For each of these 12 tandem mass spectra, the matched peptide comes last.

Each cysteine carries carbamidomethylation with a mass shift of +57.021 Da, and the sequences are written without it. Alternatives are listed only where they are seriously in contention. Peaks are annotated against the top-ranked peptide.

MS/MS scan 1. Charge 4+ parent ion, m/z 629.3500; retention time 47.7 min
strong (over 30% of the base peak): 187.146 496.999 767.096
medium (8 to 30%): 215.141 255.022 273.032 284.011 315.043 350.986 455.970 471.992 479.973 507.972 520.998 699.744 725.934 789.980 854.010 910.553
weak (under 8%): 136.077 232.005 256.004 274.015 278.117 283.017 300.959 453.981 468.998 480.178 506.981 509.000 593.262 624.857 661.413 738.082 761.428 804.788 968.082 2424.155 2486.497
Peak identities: 661.413 (y12^2); 725.934 (y13^2 +E); 789.980 (y14^2 +K); 854.010 (y15^2 +Q); 910.553 (y16^2 +I); 215.141 (b2 +TL); 187.146 (a2); 136.077 (imm Y)
Best match: TLSDYN[Deamidated]IQKESTLHLVLRLRGG
Probability correct: 0.85
Also possible: other (confidence 0.15)
Molecular formula: C110H184N32O35
Calculated monoisotopic mass: 2513.3602 Da
Precursor error: +4.3 ppm
Neutral mass: 2513.371 Da

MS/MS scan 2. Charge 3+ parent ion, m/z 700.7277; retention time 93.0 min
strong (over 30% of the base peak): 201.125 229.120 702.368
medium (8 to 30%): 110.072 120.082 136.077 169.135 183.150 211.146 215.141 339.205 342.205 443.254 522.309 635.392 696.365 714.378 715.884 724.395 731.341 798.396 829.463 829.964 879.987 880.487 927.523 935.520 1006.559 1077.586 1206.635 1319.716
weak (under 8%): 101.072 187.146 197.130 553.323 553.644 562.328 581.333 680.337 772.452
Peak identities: 522.309 (y5); 635.392 (y6 +L); 772.452 (y7 +H); 935.520 (y8 +Y); 1006.559 (y9 +A); 1077.586 (y10 +A); 1206.635 (y11 +E); 1319.716 (y12 +I); 724.395 (y13^2 +Q); 829.463 (y15^2 +PI); 879.987 (y16^2 +T); 229.120 (b2 +DI); 342.205 (b3 +L); 443.254 (b4 +T); 715.884 (y13-17^2); 927.523 (y17-18^2); 201.125 (a2); 183.150 (int PI-28); 187.146 (int LT-28); 197.130 (int LT-18); 211.146 (int PI); 215.141 (int LT); 339.205 (int PIQ); 581.333 (int PIQIE); 101.072 (imm Q); 110.072 (imm H); 136.077 (imm Y); 829.964 (y15^2+i); 880.487 (y16^2+i)
Best match: DILTPIQIEAAYHLGPHVI
Probability correct: 0.99
Also possible: -
Molecular formula: C98H154N24O27
Calculated monoisotopic mass: 2099.1415 Da
Precursor error: +9.4 ppm
Taxon: Homo sapiens
Neutral mass: 2099.161 Da

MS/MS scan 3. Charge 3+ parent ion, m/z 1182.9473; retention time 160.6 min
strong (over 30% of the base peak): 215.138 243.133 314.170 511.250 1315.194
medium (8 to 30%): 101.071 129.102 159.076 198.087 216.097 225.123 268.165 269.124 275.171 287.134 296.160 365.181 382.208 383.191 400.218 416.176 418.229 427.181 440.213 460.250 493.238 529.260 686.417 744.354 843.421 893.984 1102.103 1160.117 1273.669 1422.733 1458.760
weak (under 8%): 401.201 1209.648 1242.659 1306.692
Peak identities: 275.171 (y2 +KQ); 460.250 (y4 +NA); 686.417 (y6 +II); 1273.669 (y11); 893.984 (y17^2); 1102.103 (y21^2); 1315.194 (y25^2); 1422.733 (y27^2 +SQ); 1306.692 (y25-17^2); 198.087 (int GAS-18); 216.097 (int GAS); 269.124 (int ASQ-18); 287.134 (int ASQ); 296.160 (int ELA-18); 314.170 (int ELA); 400.218 (int LASQ); 401.201 (int ELAS); 427.181 (int PDVD); 440.213 (int QPDV); 101.071 (imm Q)
Best match: TCKELASQPDVDGFLVGGASLKPEFVDIINAKQ
Probability correct: 0.90
Also possible: -
Molecular formula: C157H252N40O51S
Calculated monoisotopic mass: 3545.8076 Da
Precursor error: +3.5 ppm
Taxon: Homo sapiens
Neutral mass: 3545.820 Da

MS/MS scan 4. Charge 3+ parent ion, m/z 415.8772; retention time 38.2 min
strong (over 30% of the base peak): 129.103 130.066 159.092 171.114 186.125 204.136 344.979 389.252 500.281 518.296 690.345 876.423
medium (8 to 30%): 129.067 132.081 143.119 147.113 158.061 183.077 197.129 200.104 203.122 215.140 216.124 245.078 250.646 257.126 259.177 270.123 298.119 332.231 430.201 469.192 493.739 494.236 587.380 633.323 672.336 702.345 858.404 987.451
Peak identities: 147.113 (y1 +K); 204.136 (y2 +G); 332.231 (y3 +K); 389.252 (y4 +G); 518.296 (y5 +E); 633.323 (y6 +D); 690.345 (y7 +G); 876.423 (y8 +W); 171.114 (b2 +LG); 129.103 (y1-18); 186.125 (y2-18); 500.281 (y5-18); 250.646 (y5-18^2); 672.336 (y7-18); 430.201 (y8-17^2); 987.451 (y9-17); 493.739 (y9-18^2); 494.236 (y9-17^2); 143.119 (a2); 129.067 (int GA); 200.104 (int AQ); 245.078 (int DE); 257.126 (int GAQ); 159.092 (imm W)
Best match: LGAQWGDEGKGK
Probability correct: 0.90
Also possible: -
Molecular formula: C54H84N16O18
Calculated monoisotopic mass: 1244.6149 Da
Precursor error: -4.2 ppm
Neutral mass: 1244.610 Da

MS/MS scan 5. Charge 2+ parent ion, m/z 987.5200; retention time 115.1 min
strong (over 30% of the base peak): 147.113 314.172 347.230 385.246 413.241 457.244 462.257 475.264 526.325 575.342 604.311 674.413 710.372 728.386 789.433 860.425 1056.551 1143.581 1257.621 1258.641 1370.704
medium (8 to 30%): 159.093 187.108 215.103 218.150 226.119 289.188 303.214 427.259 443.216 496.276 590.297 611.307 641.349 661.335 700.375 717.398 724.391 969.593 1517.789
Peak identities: 147.113 (y1 +K); 218.150 (y2 +A); 289.188 (y3 +A); 475.264 (y4 +W); 590.297 (y5 +D); 661.335 (y6 +A); 860.425 (y8 +AQ); 1056.551 (y10 +PV); 1143.581 (y11 +S); 1257.621 (y12 +N); 1370.704 (y13 +I); 1517.789 (y14 +F); 215.103 (b2 +VD); 457.244 (b4 +KN); 604.311 (b5 +F); 717.398 (b6 +I); 700.375 (b6-17); 187.108 (a2); 159.093 (imm W)
Best match: VDKNFINSPVAQADWAAK
Probability correct: 0.90
Also possible: -
Molecular formula: C89H136N24O27
Calculated monoisotopic mass: 1973.0007 Da
Precursor error: +12.5 ppm
Taxon: Homo sapiens
Neutral mass: 1973.025 Da

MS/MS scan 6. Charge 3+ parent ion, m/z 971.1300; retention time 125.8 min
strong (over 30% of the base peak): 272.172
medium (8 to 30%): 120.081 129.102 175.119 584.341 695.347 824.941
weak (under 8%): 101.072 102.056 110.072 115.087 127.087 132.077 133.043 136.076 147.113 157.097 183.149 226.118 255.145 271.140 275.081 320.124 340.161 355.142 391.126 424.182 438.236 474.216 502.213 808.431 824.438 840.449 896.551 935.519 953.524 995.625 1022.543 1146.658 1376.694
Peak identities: 175.119 (y1 +R); 272.172 (y2 +P); 695.347 (y6); 808.431 (y7 +I); 1146.658 (y10 +PLK); 824.438 (y14^2); 157.097 (b2 +GV); 271.140 (b3 +N); 255.145 (y2-17); 129.102 (a2); 226.118 (int QP); 275.081 (int NC); 355.142 (int PPC); 391.126 (int CET); 424.182 (int PPND); 502.213 (int PPCF); 101.072 (imm Q); 102.056 (imm E); 120.081 (imm F); 133.043 (imm C(cam)); 824.941 (y14^2+i)
Best match: GVNCETSCVQQPPCFPLKIPPNDPR at M+1
Probability correct: 0.90
Also possible: -
Molecular formula: C124H196N36O39S3
Calculated monoisotopic mass: 2909.3623 Da
Taxon: Homo sapiens
Neutral mass: 2910.368 Da (M+1 peak)

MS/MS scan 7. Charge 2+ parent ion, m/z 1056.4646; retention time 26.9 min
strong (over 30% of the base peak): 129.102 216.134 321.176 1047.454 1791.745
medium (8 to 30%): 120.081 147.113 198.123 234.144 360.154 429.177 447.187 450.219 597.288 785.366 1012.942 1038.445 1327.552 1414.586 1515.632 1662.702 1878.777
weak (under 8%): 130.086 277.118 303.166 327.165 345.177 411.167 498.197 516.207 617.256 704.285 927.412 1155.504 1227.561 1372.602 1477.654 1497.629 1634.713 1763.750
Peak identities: 234.144 (y2 +KS); 321.176 (y3 +S); 450.219 (y4 +E); 597.288 (y5 +F); 785.366 (y7 +ST); 1227.561 (y11); 1477.654 (y13 +SY); 927.412 (y17^2); 360.154 (b3 +[Gln->pyro-Glu]-QFT); 447.187 (b4 +S); 1155.504 (b10); 1327.552 (b12 +GD); 1414.586 (b13 +S); 1515.632 (b14 +T); 1662.702 (b15 +F); 1791.745 (b16 +E); 1878.777 (b17 +S); 216.134 (y2-18); 303.166 (y3-18); 1372.602 (y12-18); 429.177 (b4-18); 516.207 (b5-18); 617.256 (b6-18); 704.285 (b7-18); 1497.629 (b14-18); 1634.713 (a15); 1763.750 (a16); 1047.454 (prec-18^2); 277.118 (int FE); 327.165 (int ESK-18); 345.177 (int ESK); 120.081 (imm F)
Best match: [Gln->pyro-Glu]-QFTSSTSYNRGDSTFESKS
Probability correct: 0.99
Also possible: -
Molecular formula: C89H130N24O36
Calculated monoisotopic mass: 2110.9080 Da
Precursor error: +3.2 ppm
Taxon: Homo sapiens
Neutral mass: 2110.915 Da

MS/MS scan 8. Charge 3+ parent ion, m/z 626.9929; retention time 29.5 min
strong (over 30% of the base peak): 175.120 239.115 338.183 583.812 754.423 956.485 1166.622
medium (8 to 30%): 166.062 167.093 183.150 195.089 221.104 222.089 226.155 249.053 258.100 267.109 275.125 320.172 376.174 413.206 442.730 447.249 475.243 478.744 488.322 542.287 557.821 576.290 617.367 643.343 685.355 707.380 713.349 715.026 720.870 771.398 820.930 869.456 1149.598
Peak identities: 175.120 (y1 +R); 488.322 (y4 +VTL); 617.367 (y5 +E); 754.423 (y6 +H); 869.456 (y7 +D); 956.485 (y8 +S); 478.744 (y8^2); 1166.622 (y10 +PI); 583.812 (y10^2); 720.870 (y12^2 +HH); 771.398 (y13^2 +T); 820.930 (y14^2 +V); 239.115 (b2 +TH); 338.183 (b3 +V); 576.290 (b5 +TH); 713.349 (b6 +H); 1149.598 (y10-17); 643.343 (y11-18^2); 221.104 (b2-18); 320.172 (b3-18); 685.355 (a6); 267.109 (int HE); 275.125 (int HH); 376.174 (int THH); 413.206 (int PISD); 475.243 (int HVTH)
Best match: THVTHHPISDHEVTLR
Probability correct: 0.99
Also possible: -
Molecular formula: C81H127N27O25
Calculated monoisotopic mass: 1877.9496 Da
Precursor error: +3.8 ppm
Neutral mass: 1877.957 Da

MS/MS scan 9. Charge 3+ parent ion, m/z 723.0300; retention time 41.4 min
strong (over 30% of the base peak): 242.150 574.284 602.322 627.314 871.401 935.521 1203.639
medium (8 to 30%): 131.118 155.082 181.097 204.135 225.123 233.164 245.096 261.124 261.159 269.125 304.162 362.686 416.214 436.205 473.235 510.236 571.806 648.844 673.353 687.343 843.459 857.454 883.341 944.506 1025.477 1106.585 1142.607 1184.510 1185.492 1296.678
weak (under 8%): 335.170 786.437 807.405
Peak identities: 204.135 (y2 +GK); 416.214 (y4 +PD); 473.235 (y5 +G); 574.284 (y6 +T); 673.353 (y7 +V); 786.437 (y8 +L); 843.459 (y9 +G); 944.506 (y10 +T); 1142.607 (y12 +PT); 571.806 (y12^2); 1296.678 (y14 +PG); 648.844 (y14^2); 261.124 (b2 +YP); 627.314 (b6); 871.401 (b8 +PM[Oxidation]); 1025.477 (b10 +PG); 807.405 (b8-64); 155.082 (int PG); 245.096 (int PM[Oxidation]); 510.236 (int PPAPM[Oxidation])
Best match: YPTPPAPM[Oxidation]PGPTTGLVTGPDGK
Probability correct: 0.98
Also possible: -
Molecular formula: C97H151N23O31S
Calculated monoisotopic mass: 2166.0667 Da
Precursor error: +0.7 ppm
Taxon: Homo sapiens
Neutral mass: 2166.068 Da

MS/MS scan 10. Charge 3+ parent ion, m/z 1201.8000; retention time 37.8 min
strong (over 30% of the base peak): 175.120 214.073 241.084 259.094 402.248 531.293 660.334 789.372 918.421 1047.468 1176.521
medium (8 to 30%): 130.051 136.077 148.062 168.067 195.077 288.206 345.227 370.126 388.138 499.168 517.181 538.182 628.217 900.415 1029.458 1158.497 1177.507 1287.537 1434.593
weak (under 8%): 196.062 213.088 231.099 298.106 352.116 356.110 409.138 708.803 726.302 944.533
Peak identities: 175.120 (y1 +R); 288.206 (y2 +L); 345.227 (y3 +G); 402.248 (y4 +G); 531.293 (y5 +E); 660.334 (y6 +E); 789.372 (y7 +E); 918.421 (y8 +E); 1047.468 (y9 +E); 1176.521 (y10 +E); 1434.593 (y12 +EE); 900.415 (y8-18); 1029.458 (y9-18); 1158.497 (y10-18); 1287.537 (y11-18); 708.803 (y12-18^2); 231.099 (int EE-28); 241.084 (int EE-18); 259.094 (int EE); 370.126 (int EEE-18); 388.138 (int EEE); 517.181 (int EEEE); 136.077 (imm Y)
Best match: MKEEIQDEEDDDDYVEEGEEEEEEEEGGLR
Probability correct: 0.90
Also possible: -
Molecular formula: C144H215N35O71S
Calculated monoisotopic mass: 3602.4010 Da
Precursor error: -6.3 ppm
Taxon: Homo sapiens
Neutral mass: 3602.378 Da

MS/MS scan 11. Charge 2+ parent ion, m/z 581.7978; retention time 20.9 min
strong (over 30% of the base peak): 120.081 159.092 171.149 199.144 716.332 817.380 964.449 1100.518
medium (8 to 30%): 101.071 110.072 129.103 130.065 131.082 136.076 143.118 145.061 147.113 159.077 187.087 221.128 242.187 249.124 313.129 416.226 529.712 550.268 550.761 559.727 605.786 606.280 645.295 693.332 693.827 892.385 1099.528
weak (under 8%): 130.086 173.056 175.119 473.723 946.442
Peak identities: 175.119 (y1 +R); 416.226 (y4 +SGP); 645.295 (y6 +ND); 716.332 (y7 +A); 817.380 (y8 +T); 964.449 (y9 +F); 199.144 (b2 +VV); 946.442 (y9-18); 473.723 (y9-18^2); 171.149 (a2); 145.061 (int SG); 221.128 (int FT-28); 249.124 (int FT); 120.081 (imm F)
Best match: VVFTANDSGPR
Probability correct: 0.99
Also possible: -
Molecular formula: C50H79N15O17
Calculated monoisotopic mass: 1161.5778 Da
Precursor error: +2.8 ppm
Taxon: Homo sapiens
Neutral mass: 1161.581 Da

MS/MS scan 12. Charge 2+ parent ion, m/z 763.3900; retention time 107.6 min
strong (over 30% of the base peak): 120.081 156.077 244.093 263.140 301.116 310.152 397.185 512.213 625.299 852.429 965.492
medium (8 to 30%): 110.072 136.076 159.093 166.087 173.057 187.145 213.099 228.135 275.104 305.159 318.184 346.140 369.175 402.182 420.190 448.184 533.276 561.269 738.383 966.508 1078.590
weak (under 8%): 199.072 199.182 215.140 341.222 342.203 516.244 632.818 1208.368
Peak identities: 156.077 (y1 +H); 213.099 (y2 +G); 310.152 (y3 +P); 397.185 (y4 +S); 512.213 (y5 +D); 625.299 (y6 +I); 738.383 (y7 +L); 852.429 (y8 +N); 1078.590 (y10 +LI); 173.057 (b2 +DG); 244.093 (b3 +A); 301.116 (b4 +G); 448.184 (b5 +F); 561.269 (b6 +L); 420.190 (a5); 533.276 (a6); 228.135 (int IN); 318.184 (int GFL); 341.222 (int LIN); 342.203 (int LID); 110.072 (imm H); 120.081 (imm F)
Best match: DGAGFLINLIDSPGH
Probability correct: 0.99
Also possible: -
Molecular formula: C68H104N18O22
Calculated monoisotopic mass: 1524.7573 Da
Precursor error: +5.4 ppm
Taxon: Homo sapiens
Neutral mass: 1524.765 Da

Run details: The analysed material came from Homo sapiens. How were the ions fragmented? By HCD.